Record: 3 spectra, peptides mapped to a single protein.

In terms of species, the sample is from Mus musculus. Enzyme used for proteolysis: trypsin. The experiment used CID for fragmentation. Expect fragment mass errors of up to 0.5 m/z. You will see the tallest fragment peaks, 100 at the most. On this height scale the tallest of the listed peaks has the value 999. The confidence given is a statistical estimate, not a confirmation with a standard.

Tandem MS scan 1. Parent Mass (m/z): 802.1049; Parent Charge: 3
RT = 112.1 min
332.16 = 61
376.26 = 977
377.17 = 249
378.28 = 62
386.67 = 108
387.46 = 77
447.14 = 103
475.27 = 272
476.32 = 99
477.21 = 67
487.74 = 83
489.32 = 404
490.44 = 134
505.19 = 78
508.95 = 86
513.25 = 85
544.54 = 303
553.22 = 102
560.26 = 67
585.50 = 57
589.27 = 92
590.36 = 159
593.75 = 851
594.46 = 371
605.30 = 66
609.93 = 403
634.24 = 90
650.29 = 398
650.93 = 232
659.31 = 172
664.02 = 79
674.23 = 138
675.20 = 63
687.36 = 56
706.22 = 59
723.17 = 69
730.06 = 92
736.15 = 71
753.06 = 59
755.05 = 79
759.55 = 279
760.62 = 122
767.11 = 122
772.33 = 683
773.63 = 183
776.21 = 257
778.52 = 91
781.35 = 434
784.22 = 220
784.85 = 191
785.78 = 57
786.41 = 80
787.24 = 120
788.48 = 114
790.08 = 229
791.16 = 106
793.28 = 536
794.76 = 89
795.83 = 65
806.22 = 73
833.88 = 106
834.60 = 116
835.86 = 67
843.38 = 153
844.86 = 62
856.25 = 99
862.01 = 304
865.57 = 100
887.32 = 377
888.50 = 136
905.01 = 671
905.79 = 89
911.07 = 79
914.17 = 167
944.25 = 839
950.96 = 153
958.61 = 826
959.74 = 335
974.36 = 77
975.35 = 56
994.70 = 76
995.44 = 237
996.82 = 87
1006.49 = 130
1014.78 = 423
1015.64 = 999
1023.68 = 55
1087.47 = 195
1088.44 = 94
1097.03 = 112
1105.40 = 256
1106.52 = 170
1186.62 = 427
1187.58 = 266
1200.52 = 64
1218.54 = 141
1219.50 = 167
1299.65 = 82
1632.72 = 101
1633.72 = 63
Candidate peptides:
- (tmt)-IAVGSDSDLVIW(diox)DPDALK(tmt) | probable, 90%
Assignments: [(376.26, "y1"), (489.32, "y2"), (560.26, "y3"), (887.32, "y6"), (1105.40, "y7"), (1218.54, "y8"), (609.93, "y8(2+)"), (659.31, "y9(2+)"), (773.63, "y11(2+)"), (513.25, "b3"), (974.36, "b8"), (1087.47, "b9"), (544.54, "b9(2+)"), (1186.62, "b10"), (593.75, "b10(2+)"), (1299.65, "b11"), (650.29, "b11(2+)"), (759.55, "b12(2+)"), (958.61, "b16(2+)"), (1014.78, "b17(2+)"), (1200.52, "y8-H2O"), (386.67, "y5(2+) or b6(2+)"), (553.22, "y7(2+) or b4-NH3"), (772.33, "y5 or b6"), (865.57, "b14(2+) or y13-H2O(2+)"), (1632.72, "b13 or y12"), (377.17, "y1 iso1"), (490.44, "y2 iso1"), (888.50, "y6 iso1"), (975.35, "b8 iso1"), (1088.44, "b9 iso1"), (1106.52, "y7 iso1"), (1187.58, "b10 iso1")]

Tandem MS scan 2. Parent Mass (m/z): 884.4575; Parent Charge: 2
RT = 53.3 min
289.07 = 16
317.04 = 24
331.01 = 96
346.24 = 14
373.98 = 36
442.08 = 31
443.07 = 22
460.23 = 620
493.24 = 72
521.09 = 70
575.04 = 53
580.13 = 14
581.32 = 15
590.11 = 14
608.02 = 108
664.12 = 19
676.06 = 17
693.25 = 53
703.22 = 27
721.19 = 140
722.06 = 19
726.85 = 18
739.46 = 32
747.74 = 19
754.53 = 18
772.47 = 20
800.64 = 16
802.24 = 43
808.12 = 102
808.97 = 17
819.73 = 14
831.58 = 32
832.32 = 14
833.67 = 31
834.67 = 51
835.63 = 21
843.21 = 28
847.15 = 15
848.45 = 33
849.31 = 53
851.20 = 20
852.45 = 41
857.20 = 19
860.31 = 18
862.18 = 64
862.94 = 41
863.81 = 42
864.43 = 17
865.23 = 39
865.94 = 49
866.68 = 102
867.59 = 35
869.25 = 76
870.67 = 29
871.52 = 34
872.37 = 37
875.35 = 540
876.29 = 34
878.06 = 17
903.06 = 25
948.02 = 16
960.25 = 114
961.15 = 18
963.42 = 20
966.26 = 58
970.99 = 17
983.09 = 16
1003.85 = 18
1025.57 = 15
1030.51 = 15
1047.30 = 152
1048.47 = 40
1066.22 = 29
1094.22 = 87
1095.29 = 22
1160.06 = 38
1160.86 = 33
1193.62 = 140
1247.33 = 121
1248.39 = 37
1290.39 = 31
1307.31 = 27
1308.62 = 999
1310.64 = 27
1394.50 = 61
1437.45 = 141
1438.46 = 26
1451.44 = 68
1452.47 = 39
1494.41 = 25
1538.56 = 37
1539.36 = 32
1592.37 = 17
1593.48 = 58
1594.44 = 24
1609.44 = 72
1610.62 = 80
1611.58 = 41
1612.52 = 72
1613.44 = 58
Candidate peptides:
- (tmt)-SGFSLSGTQVDEGVR | confident, 99%
Assignments: [(331.01, "y3"), (460.23, "y4"), (575.04, "y5"), (802.24, "y7"), (960.25, "y9"), (1047.30, "y10"), (1247.33, "y12"), (1394.50, "y13"), (1451.44, "y14"), (317.04, "b1"), (373.98, "b2"), (521.09, "b3"), (608.02, "b4"), (721.19, "b5"), (808.12, "b6"), (865.23, "b7"), (966.26, "b8"), (1094.22, "b9"), (1193.62, "b10"), (1308.62, "b11"), (1437.45, "b12"), (1494.41, "b13"), (1593.48, "b14"), (442.08, "y4-H2O"), (703.22, "b5-H2O"), (1290.39, "b11-H2O"), (693.25, "a5"), (875.35, "precursor-H2O(2+)"), (722.06, "b5 iso1"), (808.97, "b6 iso1"), (961.15, "y9 iso1"), (1048.47, "y10 iso1"), (1095.29, "b9 iso1"), (1248.39, "y12 iso1"), (1438.46, "b12 iso1"), (1452.47, "y14 iso1"), (1594.44, "b14 iso1")]

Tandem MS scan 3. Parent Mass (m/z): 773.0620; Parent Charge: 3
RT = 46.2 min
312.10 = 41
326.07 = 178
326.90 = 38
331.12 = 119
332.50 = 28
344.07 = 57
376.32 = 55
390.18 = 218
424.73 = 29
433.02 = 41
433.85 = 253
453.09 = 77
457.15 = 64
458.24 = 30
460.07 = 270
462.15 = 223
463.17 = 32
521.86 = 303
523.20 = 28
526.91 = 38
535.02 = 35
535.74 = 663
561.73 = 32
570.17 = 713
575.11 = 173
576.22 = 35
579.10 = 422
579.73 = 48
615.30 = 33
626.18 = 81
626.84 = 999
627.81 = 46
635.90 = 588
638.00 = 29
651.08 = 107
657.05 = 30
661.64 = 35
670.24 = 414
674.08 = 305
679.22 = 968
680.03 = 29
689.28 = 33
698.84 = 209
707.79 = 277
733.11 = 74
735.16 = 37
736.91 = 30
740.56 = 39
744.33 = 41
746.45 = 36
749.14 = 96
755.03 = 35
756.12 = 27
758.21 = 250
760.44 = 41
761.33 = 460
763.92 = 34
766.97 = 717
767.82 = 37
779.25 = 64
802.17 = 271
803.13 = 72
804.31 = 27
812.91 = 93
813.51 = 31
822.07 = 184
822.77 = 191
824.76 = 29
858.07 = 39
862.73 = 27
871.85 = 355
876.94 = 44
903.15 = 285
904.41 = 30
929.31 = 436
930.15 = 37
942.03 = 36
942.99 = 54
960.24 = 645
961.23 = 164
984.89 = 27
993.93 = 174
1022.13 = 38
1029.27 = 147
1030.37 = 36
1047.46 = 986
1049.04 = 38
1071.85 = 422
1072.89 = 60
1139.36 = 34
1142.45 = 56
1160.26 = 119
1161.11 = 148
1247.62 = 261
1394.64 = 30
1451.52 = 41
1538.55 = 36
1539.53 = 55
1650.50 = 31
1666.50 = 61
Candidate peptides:
- (tmt)-NLH(cam)QSGFSLSGTQVDEGVR | probable, 90%
Assignments: [(331.12, "y3"), (460.07, "y4"), (575.11, "y5"), (674.08, "y6"), (802.17, "y7"), (903.15, "y8"), (960.24, "y9"), (1047.46, "y10"), (1160.26, "y11"), (1247.62, "y12"), (1394.64, "y13"), (1451.52, "y14"), (1538.55, "y15"), (1666.50, "y16"), (344.07, "b1"), (457.15, "b2"), (651.08, "b3"), (326.07, "b3(2+)"), (779.25, "b4"), (390.18, "b4(2+)"), (433.85, "b5(2+)"), (462.15, "b6(2+)"), (535.74, "b7(2+)"), (579.10, "b8(2+)"), (635.90, "b9(2+)"), (679.22, "b10(2+)"), (707.79, "b11(2+)"), (758.21, "b12(2+)"), (822.77, "b13(2+)"), (871.85, "b14(2+)"), (929.31, "b15(2+)"), (993.93, "b16(2+)"), (1071.85, "b18(2+)"), (1029.27, "y10-H2O"), (1139.36, "b8-H2O"), (626.84, "b9-H2O(2+)"), (670.24, "b10-H2O(2+)"), (698.84, "b11-H2O(2+)"), (749.14, "b12-H2O(2+)"), (766.97, "precursor-H2O(3+)"), (576.22, "y5 iso1"), (803.13, "y7 iso1"), (961.23, "y9 iso1"), (1030.37, "y10-H2O iso1")]

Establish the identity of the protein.
Dihydropyrimidinase-related protein 3 (Dpysl3, Q62188).

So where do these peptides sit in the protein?
IAVGSDSDLVIWDPDALK (401-418), NLHQSGFSLSGTQVDEGVR (532-550), SGFSLSGTQVDEGVR (536-550).

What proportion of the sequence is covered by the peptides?
Of the 570 residues in the protein, the peptides cover 37, or 6%.